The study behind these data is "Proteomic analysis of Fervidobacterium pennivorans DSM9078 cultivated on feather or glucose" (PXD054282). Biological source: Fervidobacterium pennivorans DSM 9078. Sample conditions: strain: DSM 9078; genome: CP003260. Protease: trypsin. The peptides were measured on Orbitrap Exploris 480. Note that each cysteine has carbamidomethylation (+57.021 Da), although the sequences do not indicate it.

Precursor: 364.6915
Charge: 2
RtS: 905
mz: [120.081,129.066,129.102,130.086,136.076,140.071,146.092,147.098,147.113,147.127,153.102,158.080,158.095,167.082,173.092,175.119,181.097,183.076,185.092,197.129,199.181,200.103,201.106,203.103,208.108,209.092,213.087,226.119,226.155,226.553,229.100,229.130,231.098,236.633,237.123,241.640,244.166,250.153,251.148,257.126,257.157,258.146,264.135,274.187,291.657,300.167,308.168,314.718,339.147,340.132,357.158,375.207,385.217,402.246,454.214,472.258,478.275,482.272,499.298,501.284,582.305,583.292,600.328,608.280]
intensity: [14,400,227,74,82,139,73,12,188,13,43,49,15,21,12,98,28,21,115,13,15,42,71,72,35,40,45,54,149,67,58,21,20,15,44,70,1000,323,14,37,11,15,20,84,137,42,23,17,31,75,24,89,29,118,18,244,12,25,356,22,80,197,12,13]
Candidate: GAQPMPK
Confidence: confident, 98%
Mods: none
Molecular formula: C31H53N9O9S
Precursor error: -0.3 ppm
Intensity explained: 53%
Bond coverage: 5 of 6
From protein: ABC-type dipeptide transport system, periplasmic component (Ferpe_0409, H9UAK6)
Organism: Fervidobacterium pennivorans
Residues the ladder does not order: G1-A2
Fragment assignments:
  129.066 b2
  129.102 y1-H2O
  130.086 y1-NH3
  147.113 y1
  200.103 internal-AQ
  201.106 internal-PM-CO
  226.119 internal-QP
  226.155 y2-H2O
  229.100 internal-PM
  229.130 a3
  236.633 y4 2+
  244.166 y2
  257.126 b3
  357.158 internal-QPM
  375.207 y3
  454.214 internal-QPMP
  472.258 y4
  583.292 y5-NH3